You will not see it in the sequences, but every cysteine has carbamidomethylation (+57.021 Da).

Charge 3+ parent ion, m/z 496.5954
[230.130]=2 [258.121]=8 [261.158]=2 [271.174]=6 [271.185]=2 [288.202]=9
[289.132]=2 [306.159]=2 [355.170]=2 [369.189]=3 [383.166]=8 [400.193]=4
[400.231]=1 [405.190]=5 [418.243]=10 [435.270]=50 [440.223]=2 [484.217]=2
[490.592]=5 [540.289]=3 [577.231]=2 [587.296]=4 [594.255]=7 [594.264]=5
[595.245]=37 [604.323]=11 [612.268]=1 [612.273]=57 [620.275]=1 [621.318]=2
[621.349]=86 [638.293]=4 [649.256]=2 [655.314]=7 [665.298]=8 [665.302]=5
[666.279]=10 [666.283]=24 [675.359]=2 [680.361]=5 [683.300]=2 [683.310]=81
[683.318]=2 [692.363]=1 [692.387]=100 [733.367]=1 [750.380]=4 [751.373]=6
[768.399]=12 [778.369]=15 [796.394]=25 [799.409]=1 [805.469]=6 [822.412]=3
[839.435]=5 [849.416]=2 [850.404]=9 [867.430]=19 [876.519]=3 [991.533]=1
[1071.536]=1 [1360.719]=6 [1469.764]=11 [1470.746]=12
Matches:
1. QDRPDAIAWFLR, 0.99
Modifications: none
Molecular formula: C68H102N20O18
Monoisotopic mass: 1486.7681 Da
Intensity explained: 83%
Bond coverage: 9 of 11
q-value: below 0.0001
Source protein: Conserved hypothetical cytosolic protein (CCNA_03401, A0A0H3CET9)
Residues: 102-113
Precursor neutral mass: 1486.764 Da
Fragment ions:
m/z 230.130: int. AW-CO
m/z 258.121: int. AW
m/z 261.158: int. FL
m/z 271.174: y2-NH3
m/z 288.202: y2
m/z 369.189: int. DRP
m/z 383.166: b3-NH3
m/z 400.193: b3
m/z 405.190: int. AWF
m/z 418.243: y3-NH3
m/z 435.270: y3
m/z 440.223: int. RPDA
m/z 484.217: int. DRPD
m/z 490.592: parent-H2O+++
m/z 594.264: b5-H2O
m/z 595.245: b5-NH3
m/z 604.323: y4-NH3
m/z 612.273: b5
m/z 621.349: y4
m/z 655.314: a6
m/z 665.302: b6-H2O
m/z 666.283: b6-NH3
m/z 675.359: y5-NH3
m/z 680.361: y11++
m/z 683.310: b6
m/z 692.387: y5
m/z 768.399: a7
m/z 796.394: b7
m/z 805.469: y6
m/z 839.435: a8
m/z 849.416: b8-H2O
m/z 850.404: b8-NH3
m/z 867.430: b8
m/z 991.533: y8

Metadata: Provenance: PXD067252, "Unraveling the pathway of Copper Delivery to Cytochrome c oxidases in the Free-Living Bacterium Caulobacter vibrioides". Origin (species): Caulobacter vibrioides NA1000. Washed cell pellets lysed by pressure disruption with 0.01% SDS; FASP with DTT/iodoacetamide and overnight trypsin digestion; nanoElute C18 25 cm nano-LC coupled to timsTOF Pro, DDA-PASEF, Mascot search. Conditions of this sample: strain: NA1000; material: whole cells. The protein sample was treated with trypsin for digestion. Measured on timsTOF Pro.